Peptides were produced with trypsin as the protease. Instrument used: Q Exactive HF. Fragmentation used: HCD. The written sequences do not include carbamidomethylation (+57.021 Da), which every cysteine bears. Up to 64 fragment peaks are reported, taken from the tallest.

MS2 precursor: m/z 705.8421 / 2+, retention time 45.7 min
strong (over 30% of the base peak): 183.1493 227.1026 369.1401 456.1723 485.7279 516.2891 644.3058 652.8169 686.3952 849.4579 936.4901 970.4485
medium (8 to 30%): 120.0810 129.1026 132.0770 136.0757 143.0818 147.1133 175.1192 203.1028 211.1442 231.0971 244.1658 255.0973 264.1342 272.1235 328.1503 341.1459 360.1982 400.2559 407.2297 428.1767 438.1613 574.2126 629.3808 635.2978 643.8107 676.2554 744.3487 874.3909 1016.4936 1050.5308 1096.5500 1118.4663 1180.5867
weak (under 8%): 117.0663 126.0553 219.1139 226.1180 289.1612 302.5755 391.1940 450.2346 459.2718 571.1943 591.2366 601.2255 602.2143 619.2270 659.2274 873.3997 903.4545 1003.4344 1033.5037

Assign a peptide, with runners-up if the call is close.
TEPIPEDNDGPVK
Assignment confidence: firm
Competing matches: none

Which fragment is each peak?
147.1133 → y1
400.2559 → y4
744.3487 → y7
873.3997 → y8
970.4485 → y9
485.7279 → y9(2+)
1180.5867 → y11
231.0971 → b2
328.1503 → b3
129.1026 → y1-18
203.1028 → a2
456.1723 → int. PEDN

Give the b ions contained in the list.
b2 and b3.

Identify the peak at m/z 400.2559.
Peak m/z 400.2559 -> y4: the last 4 residues (GPVK), charge 1+.

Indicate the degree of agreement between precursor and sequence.
That is an error of +1.6 ppm, since the calculated m/z is 705.8410.

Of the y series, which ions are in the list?
y1, y4, y7, y8, y9 and y11.